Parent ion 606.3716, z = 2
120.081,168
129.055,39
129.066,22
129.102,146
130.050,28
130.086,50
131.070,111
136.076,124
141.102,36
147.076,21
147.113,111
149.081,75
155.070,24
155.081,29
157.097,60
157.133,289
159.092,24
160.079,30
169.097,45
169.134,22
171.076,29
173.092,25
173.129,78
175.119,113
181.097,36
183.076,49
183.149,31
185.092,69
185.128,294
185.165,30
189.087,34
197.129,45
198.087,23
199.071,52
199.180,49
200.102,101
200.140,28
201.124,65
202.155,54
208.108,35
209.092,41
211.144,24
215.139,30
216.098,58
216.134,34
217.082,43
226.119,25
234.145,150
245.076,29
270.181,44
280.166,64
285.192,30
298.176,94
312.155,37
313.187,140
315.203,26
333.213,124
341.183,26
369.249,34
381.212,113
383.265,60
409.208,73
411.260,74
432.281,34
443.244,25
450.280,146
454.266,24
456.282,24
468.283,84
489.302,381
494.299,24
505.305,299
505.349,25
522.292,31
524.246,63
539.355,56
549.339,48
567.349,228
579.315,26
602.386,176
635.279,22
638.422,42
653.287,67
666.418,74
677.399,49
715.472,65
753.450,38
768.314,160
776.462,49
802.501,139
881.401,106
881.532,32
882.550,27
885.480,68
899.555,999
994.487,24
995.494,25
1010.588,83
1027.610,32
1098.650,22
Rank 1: LAQPSLIGVVSK
Conf.: secure
Mods: none
Elemental formula: C55H98N14O16
Matched intensity: 61%
Cleavages seen: 11 of 11
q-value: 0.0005
Protein's organism: Marchantia polymorpha
Peak annotations: y1-H2O at 129.102 | y1-NH3 at 130.086 | y1 at 147.113 | internal GV at 157.097 | a2 at 157.133 | internal SL-CO at 173.129 | internal PS at 185.092 | b2 at 185.128 | internal AQ at 200.102 | internal SL at 201.124 | y2-H2O at 216.134 | internal QP at 226.119 | y2 at 234.145 | internal IGV at 270.181 | internal PSL-H2O at 280.166 | a3 at 285.192 | internal PSL at 298.176 | b3 at 313.187 | y3-H2O at 315.203 | y3 at 333.213 | internal IGVV at 369.249 | internal LIGV at 383.265 | internal PSLI at 411.260 | y4 at 432.281 | y9²⁺ at 450.280 | internal PSLIG at 468.283 | y5 at 489.302 | y10-H2O²⁺ at 505.305 | internal PSLIGV at 567.349 | y6 at 602.386 | y7 at 715.472 | y8 at 802.501 | y9 at 899.555 | y10-NH3 at 1010.588 | y10 at 1027.610 | y11 at 1098.650

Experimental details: This sample is of Marchantia polymorpha origin. Enzyme used for proteolysis: trypsin. The instrument in this experiment was Orbitrap Exploris 480; ions were fragmented by HCD.